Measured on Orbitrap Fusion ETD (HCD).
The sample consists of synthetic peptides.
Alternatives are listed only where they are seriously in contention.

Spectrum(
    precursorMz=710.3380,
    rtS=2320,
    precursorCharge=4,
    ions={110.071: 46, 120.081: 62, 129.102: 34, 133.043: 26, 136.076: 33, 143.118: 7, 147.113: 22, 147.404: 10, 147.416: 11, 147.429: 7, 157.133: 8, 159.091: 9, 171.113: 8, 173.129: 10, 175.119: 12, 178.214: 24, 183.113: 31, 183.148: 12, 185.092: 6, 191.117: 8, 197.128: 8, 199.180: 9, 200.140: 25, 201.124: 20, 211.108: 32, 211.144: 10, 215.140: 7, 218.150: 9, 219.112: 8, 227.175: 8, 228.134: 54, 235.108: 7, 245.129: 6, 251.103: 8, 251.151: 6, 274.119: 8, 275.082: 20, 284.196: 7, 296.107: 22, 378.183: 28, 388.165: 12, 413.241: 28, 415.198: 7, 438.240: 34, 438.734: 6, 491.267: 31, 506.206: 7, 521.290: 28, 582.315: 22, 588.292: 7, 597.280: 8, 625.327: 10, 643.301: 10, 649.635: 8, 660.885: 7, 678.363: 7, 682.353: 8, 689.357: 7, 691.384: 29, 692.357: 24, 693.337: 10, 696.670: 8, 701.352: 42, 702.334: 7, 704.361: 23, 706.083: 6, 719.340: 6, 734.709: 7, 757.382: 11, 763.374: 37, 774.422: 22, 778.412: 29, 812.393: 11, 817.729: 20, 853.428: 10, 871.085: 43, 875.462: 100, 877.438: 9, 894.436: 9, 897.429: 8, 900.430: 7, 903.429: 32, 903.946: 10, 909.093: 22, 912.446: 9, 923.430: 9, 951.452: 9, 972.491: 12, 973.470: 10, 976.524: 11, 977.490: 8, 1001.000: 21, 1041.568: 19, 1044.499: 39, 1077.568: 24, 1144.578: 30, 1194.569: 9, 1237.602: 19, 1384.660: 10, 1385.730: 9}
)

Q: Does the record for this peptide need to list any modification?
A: Yes, this peptide has carbamidomethylation on C3, carbamidomethylation on C15 and carbamidomethylation on C23.

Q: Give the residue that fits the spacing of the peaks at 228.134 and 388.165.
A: The step is 160.031; cysteine (C) with carbamidomethylation has residue mass 160.031 and matches it.

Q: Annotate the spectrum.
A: 875.462 = y8+, 120.081 = Imm-F, 228.134 = b2+, 110.071 = Imm-H, 871.085 = y23+++, 1044.499 = y19++, 763.374 = y21+++, 129.102 = y1-H2O+, 438.240 = y8++, 136.076 = Imm-Y, 211.108 = b2-NH3+, 491.267 = y4+, 1144.578 = y21++, 691.384 = y6+, 778.412 = y7+, 378.183 = y3+, 133.043 = Imm-C(cam), 200.140 = a2+, 1077.568 = y10+, 147.113 = y1+, 909.093 = y24+++, 1001.000 = y18++, 275.082 = int(NC(cam)), 201.124 = y2-NH3+, 817.729 = y22+++, 1237.602 = y11+, 388.165 = b3+, 972.491 = y17++, 976.524 = y9+, 903.946 = y16++, 853.428 = y15++, 973.470 = b17-H2O++, 1384.660 = y12+, 218.150 = y2+, 199.180 = int(IL-CO), 923.430 = b16-NH3++, 696.670 = y19+++, 251.103 = int(YS), 227.175 = int(IL), 274.119 = int(LC(cam)), 251.151 = int(LH), 438.734 = y8++ iso1, 719.340 = b13-NH3++, 706.083 = precursor-NH3++++, 185.092 = int(PS)

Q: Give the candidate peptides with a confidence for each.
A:
1. LNC(cam)YSLSGHTALHFC(cam)TTPSSILC(cam)AK, probability 0.99

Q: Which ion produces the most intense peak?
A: The identity of the m/z 875.462 peak is y8+: the last 8 residues (PSSILCAK), charge 1+.

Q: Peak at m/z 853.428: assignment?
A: What appears at m/z 853.428 is y15++, namely the last 15 residues (ALHFCTTPSSILCAK), charge 2+.